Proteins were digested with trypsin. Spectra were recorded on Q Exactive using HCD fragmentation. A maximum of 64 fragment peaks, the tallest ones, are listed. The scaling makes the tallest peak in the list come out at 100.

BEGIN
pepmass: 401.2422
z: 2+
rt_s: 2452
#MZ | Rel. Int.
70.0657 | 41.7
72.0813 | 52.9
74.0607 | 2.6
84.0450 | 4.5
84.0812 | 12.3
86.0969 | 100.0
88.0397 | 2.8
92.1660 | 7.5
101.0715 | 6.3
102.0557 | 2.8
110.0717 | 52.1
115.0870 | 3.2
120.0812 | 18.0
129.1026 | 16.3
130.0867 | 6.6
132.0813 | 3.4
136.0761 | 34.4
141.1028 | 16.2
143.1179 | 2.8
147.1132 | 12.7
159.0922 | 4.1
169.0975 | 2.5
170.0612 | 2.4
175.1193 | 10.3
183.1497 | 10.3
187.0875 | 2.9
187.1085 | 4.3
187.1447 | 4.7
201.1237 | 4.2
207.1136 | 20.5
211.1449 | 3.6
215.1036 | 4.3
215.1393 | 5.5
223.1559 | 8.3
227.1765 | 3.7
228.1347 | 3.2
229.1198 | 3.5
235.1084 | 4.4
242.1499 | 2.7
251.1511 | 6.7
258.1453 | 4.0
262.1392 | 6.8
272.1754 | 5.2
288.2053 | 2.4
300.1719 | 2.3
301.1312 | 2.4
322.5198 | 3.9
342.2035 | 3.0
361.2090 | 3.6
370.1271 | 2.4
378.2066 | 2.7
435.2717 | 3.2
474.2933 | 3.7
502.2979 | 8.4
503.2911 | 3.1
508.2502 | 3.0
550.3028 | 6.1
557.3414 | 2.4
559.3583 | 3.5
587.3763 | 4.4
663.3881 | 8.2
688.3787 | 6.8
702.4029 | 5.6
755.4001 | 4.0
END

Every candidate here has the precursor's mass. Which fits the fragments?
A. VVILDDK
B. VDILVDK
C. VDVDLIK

Candidate B: VDILVDK.

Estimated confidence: high
Peaks accounted for:
ion	m/z
immonium L/I	86.0969
immonium V	72.0813
y1-H2O	129.1026
y1	147.1132
immonium K-NH3	84.0812
y2	262.1392
y1-NH3	130.0867
y6	702.4029
y5	587.3763
a2	187.1085
b2	215.1036
y4	474.2933
y3	361.2090
internal DIL	342.2035
immonium D	88.0397